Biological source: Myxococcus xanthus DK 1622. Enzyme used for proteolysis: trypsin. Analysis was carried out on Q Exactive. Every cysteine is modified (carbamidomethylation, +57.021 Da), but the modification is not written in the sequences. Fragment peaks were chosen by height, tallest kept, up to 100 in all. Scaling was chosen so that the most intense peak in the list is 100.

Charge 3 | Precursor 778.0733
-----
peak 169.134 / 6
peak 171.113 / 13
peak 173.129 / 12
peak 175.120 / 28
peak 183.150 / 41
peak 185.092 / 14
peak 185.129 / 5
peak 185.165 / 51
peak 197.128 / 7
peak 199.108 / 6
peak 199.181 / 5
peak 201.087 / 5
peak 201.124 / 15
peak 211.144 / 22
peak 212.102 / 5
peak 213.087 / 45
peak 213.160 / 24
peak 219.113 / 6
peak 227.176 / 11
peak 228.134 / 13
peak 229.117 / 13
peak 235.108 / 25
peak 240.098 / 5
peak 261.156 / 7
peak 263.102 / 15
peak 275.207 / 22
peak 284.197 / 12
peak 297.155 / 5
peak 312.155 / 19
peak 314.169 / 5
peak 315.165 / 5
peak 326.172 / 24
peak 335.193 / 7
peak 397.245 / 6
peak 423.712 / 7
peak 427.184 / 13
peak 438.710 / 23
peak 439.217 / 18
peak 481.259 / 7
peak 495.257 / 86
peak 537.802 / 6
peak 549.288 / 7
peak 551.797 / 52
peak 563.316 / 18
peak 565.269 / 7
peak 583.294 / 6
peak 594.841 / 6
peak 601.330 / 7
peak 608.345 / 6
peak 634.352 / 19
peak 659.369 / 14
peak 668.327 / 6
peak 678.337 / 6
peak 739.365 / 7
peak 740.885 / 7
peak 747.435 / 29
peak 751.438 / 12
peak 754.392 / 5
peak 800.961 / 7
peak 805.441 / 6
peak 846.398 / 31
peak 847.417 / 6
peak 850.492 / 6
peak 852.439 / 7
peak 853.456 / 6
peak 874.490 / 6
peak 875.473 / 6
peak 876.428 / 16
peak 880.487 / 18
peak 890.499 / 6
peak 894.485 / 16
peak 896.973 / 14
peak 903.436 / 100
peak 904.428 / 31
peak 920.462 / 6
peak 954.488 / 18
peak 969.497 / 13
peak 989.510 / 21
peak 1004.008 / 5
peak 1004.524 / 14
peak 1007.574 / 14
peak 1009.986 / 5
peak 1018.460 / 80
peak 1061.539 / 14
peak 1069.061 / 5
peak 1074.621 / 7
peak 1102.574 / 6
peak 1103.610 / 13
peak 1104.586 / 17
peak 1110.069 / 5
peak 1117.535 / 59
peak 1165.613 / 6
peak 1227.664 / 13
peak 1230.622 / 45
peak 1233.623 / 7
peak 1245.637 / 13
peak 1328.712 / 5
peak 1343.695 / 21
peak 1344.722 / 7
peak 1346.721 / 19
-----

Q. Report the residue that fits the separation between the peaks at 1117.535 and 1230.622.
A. Gap 113.087: leucine or isoleucine (L/I), residue mass 113.084.

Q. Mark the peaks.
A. 175.120 [y1]; 183.150 [a2]; 185.092 [internal-PD-28]; 185.129 [internal-AL]; 185.165 [internal-LV-28]; 199.181 [internal-LL-28]; 201.087 [internal-AE]; 211.144 [b2]; 213.087 [internal-PD]; 213.160 [internal-LV]; 227.176 [internal-LL]; 312.155 [internal-PDV]; 314.169 [internal-AEL]; 326.172 [b3]; 423.712 [y7(2+)]; 427.184 [internal-PDVD]; 495.257 [b10(2+)]; 549.288 [y4]; 551.797 [b11(2+)]; 608.345 [b12(2+)]; 668.327 [b7]; 678.337 [y5]; 740.885 [y13(2+)]; 852.439 [b9]; 896.973 [y17(2+)]; 903.436 [y8]; 954.488 [y18(2+)]; 989.510 [b10]; 1004.008 [y19(2+)]; 1018.460 [y9]; 1061.539 [y20(2+)]; 1102.574 [b11]; 1110.069 [y21(2+)]; 1117.535 [y10]; 1230.622 [y11]; 1343.695 [y12]

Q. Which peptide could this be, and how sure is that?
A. LPDVDGALAHLLVN(+0.98)GPAELCTR
Match confidence: 99%